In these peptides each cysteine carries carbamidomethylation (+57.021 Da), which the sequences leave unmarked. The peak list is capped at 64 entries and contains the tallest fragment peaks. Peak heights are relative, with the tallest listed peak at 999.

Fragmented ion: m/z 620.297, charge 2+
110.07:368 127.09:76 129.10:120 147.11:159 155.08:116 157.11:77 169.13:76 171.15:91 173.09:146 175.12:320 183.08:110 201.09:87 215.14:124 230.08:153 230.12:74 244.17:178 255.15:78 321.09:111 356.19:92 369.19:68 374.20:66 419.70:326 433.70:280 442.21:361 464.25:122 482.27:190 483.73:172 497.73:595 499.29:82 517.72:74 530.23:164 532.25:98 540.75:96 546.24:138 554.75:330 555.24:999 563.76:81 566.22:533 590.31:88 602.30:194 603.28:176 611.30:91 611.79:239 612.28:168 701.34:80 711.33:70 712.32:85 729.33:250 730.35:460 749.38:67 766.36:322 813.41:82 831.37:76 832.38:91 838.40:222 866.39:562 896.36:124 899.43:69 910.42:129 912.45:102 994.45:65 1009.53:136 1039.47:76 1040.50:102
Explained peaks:
m/z 497.73: b8 2+
m/z 866.39: b7
m/z 110.07: immonium H
m/z 554.75: b9 2+
m/z 433.70: b7 2+
m/z 729.33: b6
m/z 838.40: a7
m/z 482.27: b4
m/z 546.24: b9-NH3 2+
m/z 356.19: y3-H2O
m/z 611.30: p-H2O 2+
m/z 701.34: a6
m/z 374.20: y3
m/z 994.45: b8
Hits: {"RPIDCSHQNL": "98%"}
Formula: C50H82N18O17S
Calculated monoisotopic mass: 1238.5826 Da
Intensity explained: 29%
Bond coverage: 5 of 9
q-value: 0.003
Species: Bos taurus
Precursor neutral mass: 1238.579 Da
Termini: one end was not made by the enzyme

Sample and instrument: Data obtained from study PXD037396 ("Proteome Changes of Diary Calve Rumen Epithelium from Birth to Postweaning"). Organism(s): Bos taurus. Recorded for this sample: strain: Holstein; material: rumen epithelium. Digestion: trypsin. Spectra were recorded on Q Exactive HF using HCD fragmentation.